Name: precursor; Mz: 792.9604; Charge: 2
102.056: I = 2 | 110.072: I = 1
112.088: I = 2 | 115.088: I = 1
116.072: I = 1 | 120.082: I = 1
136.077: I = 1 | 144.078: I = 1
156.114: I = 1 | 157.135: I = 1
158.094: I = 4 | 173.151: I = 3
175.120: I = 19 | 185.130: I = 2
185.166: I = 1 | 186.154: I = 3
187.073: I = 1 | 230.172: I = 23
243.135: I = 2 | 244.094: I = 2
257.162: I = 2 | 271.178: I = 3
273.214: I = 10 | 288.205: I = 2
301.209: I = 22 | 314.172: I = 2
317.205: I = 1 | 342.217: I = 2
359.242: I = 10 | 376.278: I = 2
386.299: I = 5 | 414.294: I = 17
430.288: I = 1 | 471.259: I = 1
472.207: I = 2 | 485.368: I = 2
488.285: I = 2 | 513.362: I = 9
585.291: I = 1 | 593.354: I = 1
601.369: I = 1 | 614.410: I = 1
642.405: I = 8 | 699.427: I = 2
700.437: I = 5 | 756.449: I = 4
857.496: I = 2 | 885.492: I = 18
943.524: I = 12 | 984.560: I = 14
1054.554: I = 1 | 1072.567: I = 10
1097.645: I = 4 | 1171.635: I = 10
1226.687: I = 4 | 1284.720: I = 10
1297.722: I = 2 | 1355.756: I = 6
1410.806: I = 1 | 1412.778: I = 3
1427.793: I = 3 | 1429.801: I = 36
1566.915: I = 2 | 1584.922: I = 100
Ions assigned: {"175.120": "y1 +R", "288.205": "y2 +L", "359.242": "y3 +A", "488.285": "y4 +E", "601.369": "y5 +I", "700.437": "y6 +V", "943.524": "y9 +GGE", "1072.567": "y10 +E", "1171.635": "y11 +V", "1284.720": "y12 +L", "301.209": "b1 +[TMT6plex]-A", "414.294": "b2 +L", "513.362": "b3 +V", "642.405": "b4 +E", "699.427": "b5 +G", "756.449": "b6 +G", "885.492": "b7 +E", "984.560": "b8 +V", "1097.645": "b9 +I", "1226.687": "b10 +E", "1297.722": "b11 +A", "1410.806": "b12 +L", "158.094": "y1-NH3", "271.178": "y2-NH3", "342.217": "y3-NH3", "471.259": "y4-NH3", "1054.554": "y10-H2O", "273.214": "a1", "386.299": "a2", "485.368": "a3", "614.410": "a4", "857.496": "a7", "1584.922": "precursor", "157.135": "internal AL-CO", "185.130": "internal AL", "187.073": "internal EG", "243.135": "internal IE", "244.094": "internal EGG", "314.172": "internal IEA", "102.056": "imm. E", "112.088": "imm. R-NH3", "230.172": "cleaved tag"}
Possible identities:
1) [TMT6plex]-ALVEGGEVIEALR, probability 0.99
Calculated monoisotopic mass: 1583.9086 Da
Bond coverage: 12 of 12
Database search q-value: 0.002
Protein match: DNA-directed RNA polymerase subunit beta' (rpoC, Q0K607)
Position in protein: 830-842
Taxon: Cupriavidus necator
Measured neutral mass: 1583.906 Da

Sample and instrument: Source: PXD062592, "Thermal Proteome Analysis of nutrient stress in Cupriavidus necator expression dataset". The sample analysed here came from Cupriavidus necator H16. Sample details: strain: H16; material: cells. The enzyme used for digestion was trypsin. MS/MS acquired on Q Exactive. The software merged each recognised isotope cluster into one peak at charge 1.